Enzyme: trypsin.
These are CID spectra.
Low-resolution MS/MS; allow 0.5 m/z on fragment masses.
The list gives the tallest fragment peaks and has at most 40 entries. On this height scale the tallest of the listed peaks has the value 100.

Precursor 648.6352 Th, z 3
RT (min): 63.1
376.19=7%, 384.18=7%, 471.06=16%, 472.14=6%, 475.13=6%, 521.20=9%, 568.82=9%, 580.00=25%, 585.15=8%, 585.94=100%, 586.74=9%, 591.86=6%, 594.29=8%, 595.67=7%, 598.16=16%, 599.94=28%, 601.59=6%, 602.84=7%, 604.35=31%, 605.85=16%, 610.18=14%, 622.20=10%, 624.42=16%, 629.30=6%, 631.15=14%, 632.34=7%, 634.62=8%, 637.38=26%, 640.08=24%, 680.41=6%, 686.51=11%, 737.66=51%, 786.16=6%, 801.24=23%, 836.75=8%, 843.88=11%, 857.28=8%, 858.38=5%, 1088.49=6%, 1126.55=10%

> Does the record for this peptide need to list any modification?
Yes, specifically a TMT 6/10/11-plex tag on the N-terminus, carbamidomethylation on C12 and phosphorylation on S13.

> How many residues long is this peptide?
It has 15 residues.

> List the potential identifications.
* [TMT6plex]-ILEGSGATEFHC[Carbamidomethyl]S[Phospho]AR (fairly confident, 95%)

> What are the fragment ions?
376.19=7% ?, 384.18=7% ?, 471.06=16% ?, 472.14=6% ?, 475.13=6% y4-H3PO4, 521.20=9% ?, 568.82=9% ?, 580.00=25% y9(2+), 585.15=8% b3, 585.94=100% ?, 586.74=9% ?, 591.86=6% ?, 594.29=8% ?, 595.67=7% ?, 598.16=16% ?, 599.94=28% ?, 601.59=6% ?, 602.84=7% y11-H3PO4(2+), 604.35=31% ?, 605.85=16% ?, 610.18=14% ?, 622.20=10% ?, 624.42=16% ?, 629.30=6% ?, 631.15=14% y12-H3PO4(2+), 632.34=7% ?, 634.62=8% ?, 637.38=26% ?, 640.08=24% ?, 680.41=6% y12(2+), 686.51=11% b11(2+), 737.66=51% ?, 786.16=6% b6, 801.24=23% y14(2+) or b13-H3PO4(2+), 836.75=8% b14-H3PO4(2+), 843.88=11% ?, 857.28=8% b7 or y6, 858.38=5% ?, 1088.49=6% ?, 1126.55=10% ?

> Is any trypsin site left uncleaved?
No.

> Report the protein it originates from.
Copper homeostasis protein cutC homolog (Cutc, Q9D8X1), residues 211 to 225.

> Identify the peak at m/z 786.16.
The peak at m/z 786.16 is b6: the first 6 residues (ILEGSG), charge 1+.